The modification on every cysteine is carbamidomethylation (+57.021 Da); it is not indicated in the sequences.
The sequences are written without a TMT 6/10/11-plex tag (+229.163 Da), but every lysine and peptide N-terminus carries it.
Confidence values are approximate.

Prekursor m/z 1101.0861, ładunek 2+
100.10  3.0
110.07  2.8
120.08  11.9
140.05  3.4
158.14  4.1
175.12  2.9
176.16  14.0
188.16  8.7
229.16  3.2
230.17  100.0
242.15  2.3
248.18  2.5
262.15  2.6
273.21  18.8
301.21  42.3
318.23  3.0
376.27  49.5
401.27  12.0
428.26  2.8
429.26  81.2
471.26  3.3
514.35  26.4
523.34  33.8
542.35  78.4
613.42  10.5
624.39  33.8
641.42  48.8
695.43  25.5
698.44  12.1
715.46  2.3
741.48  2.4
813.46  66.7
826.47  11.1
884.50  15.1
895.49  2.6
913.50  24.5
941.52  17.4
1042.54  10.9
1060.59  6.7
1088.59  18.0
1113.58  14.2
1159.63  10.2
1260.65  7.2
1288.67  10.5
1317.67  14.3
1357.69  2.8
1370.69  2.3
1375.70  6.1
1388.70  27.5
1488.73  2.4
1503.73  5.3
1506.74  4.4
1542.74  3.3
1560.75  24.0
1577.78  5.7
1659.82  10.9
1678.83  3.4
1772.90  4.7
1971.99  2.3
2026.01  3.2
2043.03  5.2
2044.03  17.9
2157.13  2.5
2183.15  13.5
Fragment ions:
  120.08 F immonium
  230.17 intact tag
  242.15 internal-QL
  273.21 a1+
  301.21 b1+
  376.27 y1+
  401.27 a2+
  429.26 b2+
  514.35 a3+
  523.34 y2+
  542.35 b3+
  613.42 a4+
  624.39 y3+
  641.42 b4+
  695.43 y4+
  698.44 b5+
  813.46 b6+
  826.47 y5+
  884.50 b7+
  895.49 y6-H2O+
  913.50 y6+
  941.52 b8+
  1042.54 y7+
  1060.59 a9+
  1088.59 b9+
  1113.58 y8+
  1159.63 b10+
  1260.65 y9+
  1288.67 b11+
  1317.67 y10+
  1357.69 b12-H2O+
  1370.69 y11-H2O+
  1375.70 b12+
  1388.70 y11+
  1488.73 b13-H2O+
  1503.73 y12+
  1506.74 b13+
  1542.74 y13-H2O+
  1560.75 y13+
  1577.78 b14+
  1659.82 y14+
  1678.83 b15+
  1772.90 y15+
Possible identities:
* AQLVGDAGFAESMATFK, high
Modifications: only the fixed ones
Bonds covered: 16 of 16
From protein: Microtubule-actin cross-linking factor 1 (NEMVEDRAFT_v1g189121, A7SF35)
Residues: 1372-1388
Protein's organism: Nematostella vectensis

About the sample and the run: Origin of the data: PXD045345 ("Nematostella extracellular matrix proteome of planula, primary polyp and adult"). Material from Nematostella vectensis was analysed. Conditions of this sample: material: decellularized mesoglea (extracellular matrix). The peptides result from digestion with trypsin. Note that the instrument was Q Exactive.